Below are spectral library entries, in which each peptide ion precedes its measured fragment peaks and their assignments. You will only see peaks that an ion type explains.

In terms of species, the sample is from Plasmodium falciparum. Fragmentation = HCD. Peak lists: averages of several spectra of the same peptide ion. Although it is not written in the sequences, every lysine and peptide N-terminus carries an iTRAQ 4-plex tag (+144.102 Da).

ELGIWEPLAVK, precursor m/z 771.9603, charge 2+
145.1078/12 cleaved tag
246.1554/6 a1
274.1515/8 b1
291.2150/61 y1
387.2372/9 b2
390.2836/31 y2
444.2578/43 b3
461.3205/28 y3
529.3470/34 a4
557.3419/52 b4
671.4572/100 y5
715.4242/6 a5
743.4213/9 b5
782.4890/9 y6-H2O
800.5003/10 y6
872.4645/25 b6
986.5793/15 y7
Estimated confidence: very high, 99%

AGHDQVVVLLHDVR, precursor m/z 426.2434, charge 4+
110.0714/22 immonium H
145.1083/16 cleaved tag
175.1190/29 y1
205.6176/22 b3^2+
253.0936/15 internal HD
263.1306/18 b4^2+
263.6413/30 y4^2+
274.1878/100 y2
327.1603/81 b5^2+
376.6949/63 b6^2+
389.2147/23 y3
525.2550/27 b4
526.2743/29 y4
639.3580/21 y5
752.4419/15 y6
Estimated confidence: very high, 99%

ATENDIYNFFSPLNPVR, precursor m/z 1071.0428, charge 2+
136.0758/17 immonium Y
145.1081/18 cleaved tag
169.1336/5 internal PV-CO
175.1191/17 y1
183.1493/5 internal PL-CO
188.1500/8 a1
197.1287/6 internal PV
201.1236/5 internal DI-CO
211.1445/6 internal PL
212.1029/4 internal NP
216.1454/12 b1
228.1344/4 internal LN
229.1186/4 internal DI
317.1943/7 b2
325.1869/8 internal PLN
354.2138/9 y3-NH3
371.2400/16 y3
418.2422/6 a3
446.2372/17 b3
468.2566/8 y4-NH3
485.2833/7 y4
560.2804/17 b4
657.2968/8 b5-H2O
658.2813/7 b5-NH3
675.3075/100 b5
678.3924/5 y6-NH3
695.4209/23 y6
782.4529/16 y7
788.3926/29 b6
929.5218/15 y8
951.4534/7 b7
1062.5342/7 prec-NH3^2+
1065.4977/6 b8
1076.5894/12 y9
1190.6305/14 y10
1353.6951/19 y11
1466.7755/9 y12
Estimated confidence: very high, 99%